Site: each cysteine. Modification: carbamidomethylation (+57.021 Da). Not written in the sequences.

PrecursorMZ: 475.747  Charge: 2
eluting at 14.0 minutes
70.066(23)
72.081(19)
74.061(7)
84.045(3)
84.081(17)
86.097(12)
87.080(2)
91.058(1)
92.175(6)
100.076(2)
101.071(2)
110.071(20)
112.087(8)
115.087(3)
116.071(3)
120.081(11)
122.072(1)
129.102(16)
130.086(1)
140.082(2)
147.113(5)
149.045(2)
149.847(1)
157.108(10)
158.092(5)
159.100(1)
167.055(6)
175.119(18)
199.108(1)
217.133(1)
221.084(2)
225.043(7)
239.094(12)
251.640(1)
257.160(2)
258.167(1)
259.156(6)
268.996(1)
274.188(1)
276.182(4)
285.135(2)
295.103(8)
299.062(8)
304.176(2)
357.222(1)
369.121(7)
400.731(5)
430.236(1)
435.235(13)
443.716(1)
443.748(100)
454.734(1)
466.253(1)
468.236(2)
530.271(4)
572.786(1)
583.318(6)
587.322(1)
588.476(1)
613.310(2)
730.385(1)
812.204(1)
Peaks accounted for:
y(1) +R: 175.119
y(2) +V: 274.188
b(2) +RF: 304.176
b(4) +PE: 530.271
y(1)-H2O: 157.108
y(1)-NH3: 158.092
y(2)-NH3: 257.160
y(3)-CH4SO: 357.222
y(5)-CH4SO: 583.318
y(6)-CH4SO: 730.385
b(5)-CH4SO: 613.310
a(2): 276.182
p-CH4SO^2: 443.748
immonium P: 70.066
immonium V: 72.081
immonium E-H2O: 84.045
immonium R-NH3: 112.087
immonium F: 120.081
First choice: RFPEM(+15.99)VR
Conf.: 99%
Mods: oxidation on M5 | Matched intensity: 53% | Bond coverage: 4 of 6

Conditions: Origin (species): Aliivibrio salmonicida LFI1238. Recorded for this sample: strain: LFI1238; medium: minimal medium with 1% beta-chitin as sole carbon source; time: mid-exponential phase. Protease: trypsin. Instrument = Q Exactive; fragmentation = HCD.